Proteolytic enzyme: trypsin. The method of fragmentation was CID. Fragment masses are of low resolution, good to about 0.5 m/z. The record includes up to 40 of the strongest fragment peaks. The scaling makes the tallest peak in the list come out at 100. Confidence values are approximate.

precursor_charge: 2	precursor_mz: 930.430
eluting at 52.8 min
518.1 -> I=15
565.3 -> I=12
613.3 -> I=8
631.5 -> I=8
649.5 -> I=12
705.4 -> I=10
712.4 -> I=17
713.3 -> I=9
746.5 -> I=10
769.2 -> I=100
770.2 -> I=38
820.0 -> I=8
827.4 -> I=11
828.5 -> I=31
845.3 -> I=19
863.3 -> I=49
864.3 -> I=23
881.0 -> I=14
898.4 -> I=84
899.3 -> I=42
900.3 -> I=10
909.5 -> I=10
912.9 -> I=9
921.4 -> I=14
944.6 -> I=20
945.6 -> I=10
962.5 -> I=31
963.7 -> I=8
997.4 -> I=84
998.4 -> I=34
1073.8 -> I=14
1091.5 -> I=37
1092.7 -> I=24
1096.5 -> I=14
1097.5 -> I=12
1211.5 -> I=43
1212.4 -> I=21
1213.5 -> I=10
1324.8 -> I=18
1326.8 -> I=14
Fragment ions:
- 565.3: y4
- 712.4: y5 +M(ox)
- 769.2: y6 +G
- 898.4: y7 +E
- 997.4: y8 +V
- 1096.5: y9 +V
- 1211.5: y10 +D
- 1324.8: y11 +L
- 828.5: y14(2+) +TTE
- 863.3: b8
- 962.5: b9 +V
- 1091.5: b10 +E
- 631.5: b6-H2O
- 845.3: b8-H2O
- 944.6: b9-H2O
- 921.4: precursor-H2O(2+)
- 713.3: y5 isotope
- 770.2: y6 isotope
- 864.3: b8 isotope
- 899.3: y7 isotope
- 945.6: b9-H2O isotope
- 963.7: b9 isotope
- 998.4: y8 isotope
- 1097.5: y9 isotope
- 1212.4: y10 isotope
ID: GFTTELDVVEGM(ox)QFDR (0.99)
Modifications: oxidation on M12; Molecular formula: C80H122N20O29S; Cleavages seen: 9 of 15; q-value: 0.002; Neutral mass: 1858.845 Da; Stretches of unproven order: G1-F2, T3-E5, Q13-R16